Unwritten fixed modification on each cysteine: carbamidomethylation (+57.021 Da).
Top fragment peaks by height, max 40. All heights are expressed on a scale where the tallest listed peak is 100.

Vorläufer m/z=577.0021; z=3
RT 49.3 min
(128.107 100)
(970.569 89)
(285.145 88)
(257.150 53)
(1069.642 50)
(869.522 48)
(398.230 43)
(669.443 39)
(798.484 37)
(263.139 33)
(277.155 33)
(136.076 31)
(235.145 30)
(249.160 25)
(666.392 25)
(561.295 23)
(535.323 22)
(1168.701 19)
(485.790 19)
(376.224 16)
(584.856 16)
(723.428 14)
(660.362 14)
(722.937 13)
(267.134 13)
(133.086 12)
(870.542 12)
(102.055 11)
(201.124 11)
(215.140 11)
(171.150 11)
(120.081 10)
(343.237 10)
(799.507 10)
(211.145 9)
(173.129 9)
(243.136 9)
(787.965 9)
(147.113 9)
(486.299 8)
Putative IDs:
1. (ac)-LEIYVVTAEGLRPVK: 99%
Modified residues: acetylation on the N-terminus; Elemental formula: C80H133N19O23; Precursor error: +1.3 ppm; Intensity explained: 91%; Backbone bonds with an ion: 10 of 14; Protein: DNA damage-binding protein 1 (DDB1, Q16531); Location: 39-53; Species: Homo sapiens; Neutral mass: 1727.984 Da; Order taken from the database: L1-E2, G10-R12, P13-V14
Peaks accounted for:
147.113 y1
343.237 y3
669.443 y6
798.484 y7
869.522 y8
970.569 y9
485.790 y9²⁺
1069.642 y10
535.323 y10²⁺
1168.701 y11
584.856 y11²⁺
666.392 y12²⁺
722.937 y13²⁺
285.145 b2
398.230 b3
561.295 b4
660.362 b5
267.134 b2-H2O
128.107 a1
257.150 a2
173.129 internal-VT-CO
201.124 internal-VT
215.140 internal-EI-CO
235.145 internal-YV-CO
243.136 internal-EI
249.160 internal-IY-CO
263.139 internal-YV
277.155 internal-IY
376.224 internal-IYV
102.055 imm. E
136.076 imm. Y

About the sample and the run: The sample was taken from Homo sapiens. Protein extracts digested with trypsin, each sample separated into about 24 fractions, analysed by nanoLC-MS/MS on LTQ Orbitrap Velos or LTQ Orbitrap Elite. For digestion, trypsin was used. For these spectra the fragmentation method was HCD.